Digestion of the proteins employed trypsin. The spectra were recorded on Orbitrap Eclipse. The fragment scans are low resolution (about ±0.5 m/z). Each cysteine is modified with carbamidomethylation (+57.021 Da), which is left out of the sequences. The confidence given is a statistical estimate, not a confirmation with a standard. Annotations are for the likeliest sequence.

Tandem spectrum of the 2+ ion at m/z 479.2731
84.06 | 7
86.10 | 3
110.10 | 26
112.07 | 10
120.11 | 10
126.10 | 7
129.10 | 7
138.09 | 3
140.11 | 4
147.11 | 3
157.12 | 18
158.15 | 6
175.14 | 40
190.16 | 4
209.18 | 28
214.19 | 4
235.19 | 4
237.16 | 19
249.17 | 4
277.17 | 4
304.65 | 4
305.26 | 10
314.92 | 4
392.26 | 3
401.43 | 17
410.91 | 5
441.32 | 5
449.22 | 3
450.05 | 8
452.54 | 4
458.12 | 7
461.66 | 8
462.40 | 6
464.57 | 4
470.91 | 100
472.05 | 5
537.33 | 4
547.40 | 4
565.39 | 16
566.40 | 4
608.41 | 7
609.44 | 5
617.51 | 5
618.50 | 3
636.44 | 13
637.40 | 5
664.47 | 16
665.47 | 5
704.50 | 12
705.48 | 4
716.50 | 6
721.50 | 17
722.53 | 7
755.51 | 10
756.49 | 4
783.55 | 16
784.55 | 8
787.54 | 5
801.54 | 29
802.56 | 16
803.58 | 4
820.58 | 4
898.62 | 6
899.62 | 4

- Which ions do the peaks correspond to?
  Imm-H 110.10
Imm-F 120.11
a1 129.10
y1-H2O 157.12
y1 175.14
b2-NH3 277.17
y2-NH3 305.26
y7++ 401.43
b4-H2O 462.40
b5 537.33
y5-H2O 547.40
y5 565.39
y5 iso1 566.40
a6 608.41
b6 636.44
b6 iso1 637.40
y6 664.47
y6 iso1 665.47
a7 755.51
b7 783.55
b7 iso1 784.55
y7 801.54
y7 iso1 802.56

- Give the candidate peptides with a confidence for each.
  RHVSGVFR, 0.99

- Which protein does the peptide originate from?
  Rhoptry protein ROP1 (ROP1, A0A125YP48), residues 321 to 328.

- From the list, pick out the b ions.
  b5, b6 and b7.

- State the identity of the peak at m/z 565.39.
  m/z 565.39, ion y5, the last 5 residues (SGVFR), charge 1+.

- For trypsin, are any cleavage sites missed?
  1, on the C-terminal side of R1.